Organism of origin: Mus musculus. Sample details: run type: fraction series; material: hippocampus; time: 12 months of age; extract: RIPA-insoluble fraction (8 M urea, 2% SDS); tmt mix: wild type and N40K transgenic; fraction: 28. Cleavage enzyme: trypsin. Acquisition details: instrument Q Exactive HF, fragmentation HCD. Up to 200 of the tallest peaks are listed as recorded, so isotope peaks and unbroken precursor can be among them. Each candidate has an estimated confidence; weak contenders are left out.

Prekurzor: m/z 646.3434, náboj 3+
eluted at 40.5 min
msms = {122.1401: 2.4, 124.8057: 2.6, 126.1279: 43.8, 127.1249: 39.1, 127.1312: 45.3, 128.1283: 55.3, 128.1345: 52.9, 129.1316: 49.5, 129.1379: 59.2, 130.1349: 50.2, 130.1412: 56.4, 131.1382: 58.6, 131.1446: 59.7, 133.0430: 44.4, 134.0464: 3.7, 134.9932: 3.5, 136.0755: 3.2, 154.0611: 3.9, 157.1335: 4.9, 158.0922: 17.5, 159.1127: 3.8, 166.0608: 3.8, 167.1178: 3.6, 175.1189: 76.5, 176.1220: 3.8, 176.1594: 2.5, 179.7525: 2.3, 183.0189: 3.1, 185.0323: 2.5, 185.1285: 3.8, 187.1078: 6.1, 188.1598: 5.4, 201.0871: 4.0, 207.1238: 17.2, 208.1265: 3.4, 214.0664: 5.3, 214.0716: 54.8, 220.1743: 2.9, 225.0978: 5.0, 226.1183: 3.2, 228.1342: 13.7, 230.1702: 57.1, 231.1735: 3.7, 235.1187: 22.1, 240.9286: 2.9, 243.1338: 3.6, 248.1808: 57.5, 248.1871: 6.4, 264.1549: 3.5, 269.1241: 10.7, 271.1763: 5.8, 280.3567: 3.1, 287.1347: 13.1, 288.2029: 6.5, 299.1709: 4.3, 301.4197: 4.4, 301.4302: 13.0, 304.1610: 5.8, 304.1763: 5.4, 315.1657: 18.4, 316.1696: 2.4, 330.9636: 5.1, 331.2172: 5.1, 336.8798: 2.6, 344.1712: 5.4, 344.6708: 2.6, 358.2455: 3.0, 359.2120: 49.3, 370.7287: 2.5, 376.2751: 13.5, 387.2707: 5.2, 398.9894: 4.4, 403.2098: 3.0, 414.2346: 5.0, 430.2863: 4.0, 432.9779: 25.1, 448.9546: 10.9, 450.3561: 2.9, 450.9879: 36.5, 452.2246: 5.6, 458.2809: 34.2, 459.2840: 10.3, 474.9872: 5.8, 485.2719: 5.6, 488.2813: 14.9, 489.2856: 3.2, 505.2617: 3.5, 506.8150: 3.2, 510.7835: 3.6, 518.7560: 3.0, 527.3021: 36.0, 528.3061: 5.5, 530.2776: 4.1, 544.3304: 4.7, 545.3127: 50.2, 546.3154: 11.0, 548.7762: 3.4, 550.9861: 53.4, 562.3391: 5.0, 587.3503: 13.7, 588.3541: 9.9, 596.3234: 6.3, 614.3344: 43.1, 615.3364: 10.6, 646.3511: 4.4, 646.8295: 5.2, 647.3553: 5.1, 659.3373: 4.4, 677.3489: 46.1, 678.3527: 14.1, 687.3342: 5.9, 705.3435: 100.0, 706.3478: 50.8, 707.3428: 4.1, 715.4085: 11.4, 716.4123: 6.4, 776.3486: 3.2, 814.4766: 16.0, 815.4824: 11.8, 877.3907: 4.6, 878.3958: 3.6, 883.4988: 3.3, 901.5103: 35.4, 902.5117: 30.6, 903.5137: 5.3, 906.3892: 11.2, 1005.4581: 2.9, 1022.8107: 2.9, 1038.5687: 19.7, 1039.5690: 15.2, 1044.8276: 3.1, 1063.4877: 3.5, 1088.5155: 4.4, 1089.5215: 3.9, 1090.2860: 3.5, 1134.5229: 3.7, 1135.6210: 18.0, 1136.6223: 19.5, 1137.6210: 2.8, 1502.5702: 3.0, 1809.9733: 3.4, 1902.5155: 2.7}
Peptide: [TMT6plex]-EVSC[Carbamidomethyl]PPHSVQVAIER - 99%
Modified residues: a TMT 6/10/11-plex tag on the N-terminus and carbamidomethylation on C4 | Chemical formula: C80[13C]4H138N23[15N]O26S | Error: +2.3 ppm | Intensity explained: 69% | Backbone bonds with an ion: 13 of 14 | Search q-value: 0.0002 | From protein: Zinc finger MYND domain-containing protein 11 (Zmynd11, D3YY86) | Location: 369-383 | Protein's organism: Mus musculus | Neutral mass: 1936.008 Da | Residues the ladder does not order: A12-I13
Matched peaks:
175.1189	y1
304.1610	y2
488.2813	y4
587.3503	y5
715.4085	y6
814.4766	y7
901.5103	y8
1038.5687	y9
1135.6210	y10
359.2120	b1
458.2809	b2
545.3127	b3
705.3435	b4
518.7560	b7^2
158.0922	y1-17
287.1347	y2-17
883.4988	y8-18
510.7835	y9-18^2
527.3021	b3-18
687.3342	b4-18
331.2172	a1
430.2863	a2
677.3489	a4
299.1709	internal QVA
315.1657	internal SVQ
414.2346	internal SVQV
452.2246	internal HSVQ
133.0430	immonium C(cam)
230.1702	intact tag
126.1279	reporter
127.1249	reporter
127.1312	reporter
128.1283	reporter
128.1345	reporter
129.1316	reporter
129.1379	reporter
130.1349	reporter
130.1412	reporter
131.1382	reporter
131.1446	reporter
134.0464	immonium C(cam) iso1
176.1220	y1 iso1
231.1735	intact tag iso1
316.1696	internal SVQ iso1
459.2840	b2 iso1
489.2856	y4 iso1
528.3061	b3-18 iso1
546.3154	b3 iso1
588.3541	y5 iso1
678.3527	a4 iso1
706.3478	b4 iso1
716.4123	y6 iso1
815.4824	y7 iso1
902.5117	y8 iso1
903.5137	y8 iso2
1039.5690	y9 iso1
1136.6223	y10 iso1
1137.6210	y10 iso2